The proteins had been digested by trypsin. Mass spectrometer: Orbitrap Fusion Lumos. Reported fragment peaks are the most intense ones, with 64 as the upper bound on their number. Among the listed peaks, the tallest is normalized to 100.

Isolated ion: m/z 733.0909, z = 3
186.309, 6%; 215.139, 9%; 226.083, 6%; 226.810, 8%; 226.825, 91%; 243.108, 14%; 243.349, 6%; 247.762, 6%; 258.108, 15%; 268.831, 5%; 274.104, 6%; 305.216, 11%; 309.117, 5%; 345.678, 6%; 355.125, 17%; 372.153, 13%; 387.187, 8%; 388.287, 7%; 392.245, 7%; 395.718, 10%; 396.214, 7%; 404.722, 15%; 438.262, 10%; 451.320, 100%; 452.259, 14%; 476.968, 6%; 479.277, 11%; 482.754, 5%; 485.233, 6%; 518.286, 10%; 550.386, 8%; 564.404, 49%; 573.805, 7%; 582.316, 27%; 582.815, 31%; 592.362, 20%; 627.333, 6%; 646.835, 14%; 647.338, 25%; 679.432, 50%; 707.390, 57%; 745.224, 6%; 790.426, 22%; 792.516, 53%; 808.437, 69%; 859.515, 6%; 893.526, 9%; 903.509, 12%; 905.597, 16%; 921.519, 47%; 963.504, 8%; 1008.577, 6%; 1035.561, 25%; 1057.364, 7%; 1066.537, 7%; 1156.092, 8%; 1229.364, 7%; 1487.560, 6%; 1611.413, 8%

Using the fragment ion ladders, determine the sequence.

In neutral form, the 3+ precursor at m/z 733.0909 has a mass of 2196.251 Da.

y series, read from the C-terminus, beginning at water plus a proton (19.018):
y1 451.320: +432.302 = K(+304.21)
y2 564.404: +113.084 = L/I
y3 679.432: +115.028 = D
y4 792.516: +113.084 = L/I
y5 905.597: +113.081 = L/I
The last y ion falls 1291.66 short of MH+, which corresponds to an unresolved gap

From a start of one proton (1.007), the b ions read from the N-terminal end:
b1 392.245: +391.238 = S with the terminal +304.21
b2 479.277: +87.032 = S
b3 592.362: +113.085 = L/I
b4 707.390: +115.028 = D
b5 808.437: +101.047 = T
b6 921.519: +113.082 = L/I
b7 1035.561: +114.042 = N

Given the precursor mass, the b ion at 1035.561 and the y ion at 905.597 break bonds that are 257.11 apart: a gap that may be A + W, or E + Q (this step gives no order)

Result: [TMTpro]-SSLDTLN<257.11>LLDLK[TMTpro], incomplete where a mass is shown. L is written for L/I.

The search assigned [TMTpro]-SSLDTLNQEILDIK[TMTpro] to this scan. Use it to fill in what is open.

The gap of 257.11 is QE, calculated 257.101.
Whole peptide: calculated 2196.250 Da, measured 2196.251.

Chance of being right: 99%
Assigned peaks: 451.320 is y1+; 564.404 is y2+; 679.432 is y3+; 792.516 is y4+; 905.597 is y5+; 903.509 is y13++; 392.245 is b1+; 479.277 is b2+; 592.362 is b3+; 707.390 is b4+; 808.437 is b5+; 921.519 is b6+; 1035.561 is b7+; 790.426 is b5-H2O+; 893.526 is a6+; 215.139 is internal TL; 243.108 is internal NQ; 258.108 is internal QE; 372.153 is internal NQE; 485.233 is internal LNQE; 305.216 is whole tag